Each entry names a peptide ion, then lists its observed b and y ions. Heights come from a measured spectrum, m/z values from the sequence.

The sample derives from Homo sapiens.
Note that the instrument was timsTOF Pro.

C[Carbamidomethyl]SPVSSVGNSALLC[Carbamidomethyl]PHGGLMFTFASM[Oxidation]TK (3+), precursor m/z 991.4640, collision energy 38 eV
345.123 64 b3
444.191 70 b4
531.223 80 b5
618.255 92 b6
700.333 59 y6
717.324 57 b7
774.345 42 b8
907.425 100 y16++
948.450 74 y8
1128.534 34 y21++
1178.068 86 y22++
1432.656 14 b14

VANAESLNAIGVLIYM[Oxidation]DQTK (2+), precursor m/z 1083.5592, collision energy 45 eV
285.156 12 b3
356.193 70 b4
485.235 69 b5
491.246 100 y4
572.267 44 b6
638.281 96 y5
685.352 28 b7
799.394 44 b8
801.345 33 y6
870.432 58 b9
914.429 52 y7
983.516 79 b10
1027.513 57 y8
1126.581 26 y9
1139.605 12 b12
1183.603 15 y10
1252.690 47 b13
1296.687 56 y11
1365.774 12 b14
1367.724 32 y12

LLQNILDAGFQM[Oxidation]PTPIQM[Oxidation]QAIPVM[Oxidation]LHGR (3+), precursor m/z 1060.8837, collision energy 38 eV
227.175 66 b2
355.234 32 b3
413.224 67 y7++
469.277 68 b4
469.766 63 y8++
482.283 42 y4
505.284 41 y9++
582.361 78 b5
629.319 24 y5
642.831 55 y11++
695.445 31 b6
706.860 40 y12++
810.472 44 b7
811.929 100 y14++
825.440 59 y7
881.509 75 b8
910.979 49 y16++
938.524 43 y8
938.531 64 b9
984.497 50 y17++
1009.561 53 y9
1048.526 88 y18++
1085.599 23 b10
1122.060 9 y19++
1150.571 60 y20++
1186.090 25 y21++
1213.658 18 b11
1243.603 41 y22++
1300.145 33 y23++
1356.687 10 y24++
1413.709 55 y25++

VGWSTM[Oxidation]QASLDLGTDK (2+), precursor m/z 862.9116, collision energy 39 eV
262.140 48 y2
343.176 35 b3
363.187 41 y3
420.209 100 y4
430.208 38 b4
531.256 21 b5
533.293 45 y5
648.320 92 y6
678.292 24 b6
761.404 33 y7
806.350 5 b7
848.436 58 y8
877.387 36 b8
919.473 86 y9
964.419 28 b9
1047.532 47 y10
1077.503 21 b10
1192.530 5 b11
1194.567 20 y11
1295.615 17 y12
1305.614 16 b12
1382.647 12 y13
1568.726 21 y14

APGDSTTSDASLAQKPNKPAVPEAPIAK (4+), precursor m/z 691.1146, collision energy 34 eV
218.150 19 y2
226.119 39 b3
341.146 22 b4
363.213 70 y7++
412.747 33 y8++
428.178 19 b5
428.287 46 y4
496.792 28 y10++
499.324 42 y5
529.225 5 b6
617.861 20 y12++
628.366 22 y6
630.273 16 b7
666.388 39 y13++
725.419 100 y7
730.435 11 y14++
794.464 34 y15++
824.488 14 y8
829.983 26 y16++
832.332 45 b9
885.437 20 b18++
886.525 17 y17++
895.525 20 y9
903.369 36 b10
930.041 30 y18++
965.560 8 y19++
969.482 18 b20++
990.401 8 b11
992.578 12 y10
1019.016 20 b21++
1023.073 21 y20++
1066.589 23 y21++
1103.485 11 b12
1117.113 10 y22++
1167.582 29 b24++
1174.522 11 b13
1234.715 4 y12
1331.768 16 y13

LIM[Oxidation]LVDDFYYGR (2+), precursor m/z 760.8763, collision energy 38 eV
227.175 22 b2
232.140 27 y2
374.211 100 b3
395.204 47 y3
487.295 45 b4
558.267 84 y4
586.363 20 b5
701.390 39 b6
705.336 49 y5
816.417 18 b7
820.362 52 y6
935.389 81 y7
963.486 5 b8
1034.458 44 y8
1126.549 5 b9
1147.542 40 y9
1294.577 17 y10

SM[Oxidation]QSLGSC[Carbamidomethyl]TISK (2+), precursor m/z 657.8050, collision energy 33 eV
234.145 56 y2
235.075 100 b2
347.229 80 y3
363.133 70 b3
448.277 51 y4
450.165 79 b4
608.307 49 y5
695.339 63 y6
707.303 25 b7
752.361 46 y7
865.445 10 y8
952.477 58 y9
1080.535 80 y10
1168.497 82 b11

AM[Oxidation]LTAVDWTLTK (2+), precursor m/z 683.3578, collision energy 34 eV
219.080 86 b2
248.160 41 y2
332.164 100 b3
361.245 62 y3
433.212 81 b4
462.292 61 y4
504.249 63 b5
603.317 45 b6
648.372 56 y5
763.398 84 y6
862.467 22 y7
933.504 42 y8
1034.552 92 y9
1147.636 61 y10

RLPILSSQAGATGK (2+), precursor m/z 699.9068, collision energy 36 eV
270.192 67 b2
305.182 61 y3
433.241 72 y5
480.329 81 b4
504.278 46 y6
593.413 56 b5
632.336 100 y7
767.477 36 b7
919.484 29 y10
1094.632 30 b11
1195.679 13 b12

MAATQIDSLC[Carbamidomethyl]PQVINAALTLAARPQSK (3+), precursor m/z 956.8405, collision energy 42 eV
503.228 59 b5
616.312 59 b6
686.394 57 y6
727.428 12 y14++
731.339 12 b7
818.371 69 b8
870.516 100 y8
889.518 91 y17++
931.455 65 b9
969.533 33 y18++
1155.684 52 y11
1183.647 52 y22++
1226.722 40 y12

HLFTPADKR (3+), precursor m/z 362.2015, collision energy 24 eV
251.150 27 b2
303.214 100 y2
398.219 30 b3
418.241 46 y3
489.278 29 y4
499.266 19 b4
586.331 48 y5
687.378 31 y6

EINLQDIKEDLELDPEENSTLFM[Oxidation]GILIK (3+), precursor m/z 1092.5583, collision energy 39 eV
260.197 64 y2
357.177 31 b3
373.281 88 y3
486.365 36 y4
543.386 13 y5
598.320 12 b5
599.801 81 b10++
690.422 40 y6
713.346 39 b6
720.864 73 b12++
777.406 63 b13++
804.421 100 y14++
834.920 99 b14++
837.490 52 y7
861.935 12 y15++
918.477 62 y16++
1012.489 40 b17++
1051.622 23 y9
1138.654 50 y10
1163.550 70 b20++
1198.595 62 b10
1225.622 69 y21++
1293.626 24 b22++
1311.679 57 b11
1403.707 70 y24++
1607.835 67 y14

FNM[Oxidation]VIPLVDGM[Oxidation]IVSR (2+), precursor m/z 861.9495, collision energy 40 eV
262.119 7 b2
262.151 12 y2
361.219 4 y3
409.154 26 b3
474.303 14 y4
508.222 100 b4
621.307 38 b5
621.339 2 y5
678.360 10 y6
718.359 2 b6
793.387 29 y7
831.443 8 b7
892.456 6 y8
930.512 6 b8
1005.540 7 y9
1102.560 7 b10
1102.593 38 y10
1215.677 14 y11
1249.596 8 b11
1314.745 4 y12
1461.780 6 y13